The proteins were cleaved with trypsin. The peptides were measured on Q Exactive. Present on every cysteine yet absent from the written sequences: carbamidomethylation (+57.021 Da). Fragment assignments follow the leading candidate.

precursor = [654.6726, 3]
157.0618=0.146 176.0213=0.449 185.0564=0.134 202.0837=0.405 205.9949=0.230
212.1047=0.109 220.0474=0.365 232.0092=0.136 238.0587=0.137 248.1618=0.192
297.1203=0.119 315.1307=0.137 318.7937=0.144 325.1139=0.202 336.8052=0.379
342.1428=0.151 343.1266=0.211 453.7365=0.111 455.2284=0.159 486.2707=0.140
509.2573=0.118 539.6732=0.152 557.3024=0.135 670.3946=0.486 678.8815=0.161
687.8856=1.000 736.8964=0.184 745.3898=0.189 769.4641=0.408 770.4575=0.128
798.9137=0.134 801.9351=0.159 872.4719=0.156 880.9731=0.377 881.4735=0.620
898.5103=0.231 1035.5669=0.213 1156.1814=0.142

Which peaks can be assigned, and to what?
b2-NH3 = 185.0564; b2 = 202.0837; internal-PN = 212.1047; y2 = 248.1618; b4-H2O = 342.1428; b4-NH3 = 343.1266; b5-H2O = 455.2284; y4 = 486.2707; y5 = 557.3024; y6 = 670.3946; y12-H2O^2 = 678.8815; y12^2 = 687.8856; y13^2 = 745.3898; y7 = 769.4641; y14^2 = 801.9351; y16-NH3^2 = 872.4719; y16^2 = 880.9731; y8-NH3 = 881.4735; y8 = 898.5103; y9 = 1035.5669

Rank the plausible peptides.
SNGTLDPNKHEVLATHTK 99%

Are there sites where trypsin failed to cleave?
The sequence shows 1: after K9.

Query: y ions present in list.
y2, y4, y5, y6, y7, y8, y9, y12, y13, y14 and y16.

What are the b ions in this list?
b2.